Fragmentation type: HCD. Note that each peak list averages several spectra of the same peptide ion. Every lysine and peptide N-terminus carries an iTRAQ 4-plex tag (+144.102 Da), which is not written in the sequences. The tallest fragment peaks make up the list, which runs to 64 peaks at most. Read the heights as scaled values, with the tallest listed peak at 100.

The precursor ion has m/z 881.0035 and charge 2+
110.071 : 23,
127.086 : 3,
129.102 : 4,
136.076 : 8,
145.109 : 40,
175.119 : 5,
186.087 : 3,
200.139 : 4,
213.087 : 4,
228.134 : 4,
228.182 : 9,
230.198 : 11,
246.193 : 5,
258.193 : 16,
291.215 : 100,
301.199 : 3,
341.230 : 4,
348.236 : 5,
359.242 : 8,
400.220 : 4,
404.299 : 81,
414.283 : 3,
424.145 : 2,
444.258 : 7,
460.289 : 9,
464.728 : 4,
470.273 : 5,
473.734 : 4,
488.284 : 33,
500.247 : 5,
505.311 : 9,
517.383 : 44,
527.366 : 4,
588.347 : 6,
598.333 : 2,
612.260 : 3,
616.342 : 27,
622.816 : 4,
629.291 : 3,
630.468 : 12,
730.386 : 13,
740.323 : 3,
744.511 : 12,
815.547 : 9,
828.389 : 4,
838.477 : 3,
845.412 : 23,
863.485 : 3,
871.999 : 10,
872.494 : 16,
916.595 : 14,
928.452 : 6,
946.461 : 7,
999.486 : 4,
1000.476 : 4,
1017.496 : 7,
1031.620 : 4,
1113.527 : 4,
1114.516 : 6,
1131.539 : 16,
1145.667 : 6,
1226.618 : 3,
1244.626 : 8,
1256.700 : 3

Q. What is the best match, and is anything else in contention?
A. LTEQNDTANIILK
Probability correct: 99%

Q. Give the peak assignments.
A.
m/z 291.215: y1
m/z 404.299: y2
m/z 517.383: y3
m/z 145.109: whole tag
m/z 488.284: b3
m/z 616.342: b4
m/z 845.412: b6
m/z 872.494: prec-NH3^2
m/z 1131.539: b9
m/z 258.193: b1
m/z 916.595: y7
m/z 730.386: b5
m/z 744.511: y5
m/z 630.468: y4
m/z 230.198: a1
m/z 871.999: prec-H2O^2
m/z 815.547: y6
m/z 460.289: a3
m/z 1244.626: b10
m/z 359.242: b2
m/z 946.461: b7
m/z 1017.496: b8
m/z 588.347: a4
m/z 1145.667: y9
m/z 1114.516: b9-NH3
m/z 928.452: b7-H2O
m/z 470.273: b3-H2O
m/z 999.486: b8-H2O
m/z 228.134: int(NI)
m/z 400.220: int(TANI)
m/z 1113.527: b9-H2O
m/z 828.389: b6-NH3
m/z 1031.620: y8
m/z 1000.476: b8-NH3
m/z 200.139: int(NI-CO)
m/z 341.230: b2-H2O
m/z 186.087: int(AN)
m/z 1256.700: y10-NH3
m/z 1226.618: b10-H2O
m/z 598.333: b4-H2O

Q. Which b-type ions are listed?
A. b1, b2, b3, b4, b5, b6, b7, b8, b9 and b10.

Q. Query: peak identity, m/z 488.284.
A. Peak at m/z 488.284, assigned b3: the first 3 residues (LTE), charge 1+.